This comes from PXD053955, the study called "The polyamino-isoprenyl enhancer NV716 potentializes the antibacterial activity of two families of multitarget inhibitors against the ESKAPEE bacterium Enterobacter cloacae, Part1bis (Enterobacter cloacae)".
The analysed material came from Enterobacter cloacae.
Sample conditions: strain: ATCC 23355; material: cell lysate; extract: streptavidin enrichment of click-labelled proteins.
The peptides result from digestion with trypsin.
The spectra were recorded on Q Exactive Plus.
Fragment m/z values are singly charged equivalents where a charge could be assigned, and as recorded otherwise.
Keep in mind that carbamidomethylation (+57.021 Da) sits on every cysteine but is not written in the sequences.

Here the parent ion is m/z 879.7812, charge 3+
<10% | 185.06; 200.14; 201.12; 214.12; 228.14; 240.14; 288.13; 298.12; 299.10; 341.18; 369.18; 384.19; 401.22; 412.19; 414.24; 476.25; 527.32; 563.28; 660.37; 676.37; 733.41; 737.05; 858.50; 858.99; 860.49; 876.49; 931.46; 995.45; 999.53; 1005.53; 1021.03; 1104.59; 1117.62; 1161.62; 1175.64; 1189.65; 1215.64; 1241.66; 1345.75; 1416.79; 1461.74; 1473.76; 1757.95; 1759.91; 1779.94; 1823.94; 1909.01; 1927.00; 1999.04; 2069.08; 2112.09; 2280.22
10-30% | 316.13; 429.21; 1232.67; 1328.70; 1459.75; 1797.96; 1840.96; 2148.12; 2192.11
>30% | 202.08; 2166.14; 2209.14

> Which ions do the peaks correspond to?
* 476.25 = y4
* 563.28 = y5 +S
* 676.37 = y6 +L
* 876.49 = y8 +SL
* 1005.53 = y9 +E
* 1104.59 = y10 +V
* 1241.66 = y11 +H
* 1840.96 = y16
* 1021.03 = y18^2 +AE
* 2112.09 = y19 +A
* 2209.14 = y20 +P
* 1161.62 = y21^2 +L
* 202.08 = b2 +NS
* 316.13 = b3 +N
* 429.21 = b4 +L
* 1823.94 = y16-NH3
* 2192.11 = y20-NH3
* 185.06 = b2-NH3
* 298.12 = b3-H2O
* 299.10 = b3-NH3
* 412.19 = b4-NH3
* 288.13 = a3
* 401.22 = a4
* 200.14 = int NL-CO
* 201.12 = int SL
* 228.14 = int NL
* 240.14 = int PAA
* 369.18 = int PAAE

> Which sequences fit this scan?
NSNLPAAEPLKM[Oxidation]NHVESLLSSNQK - high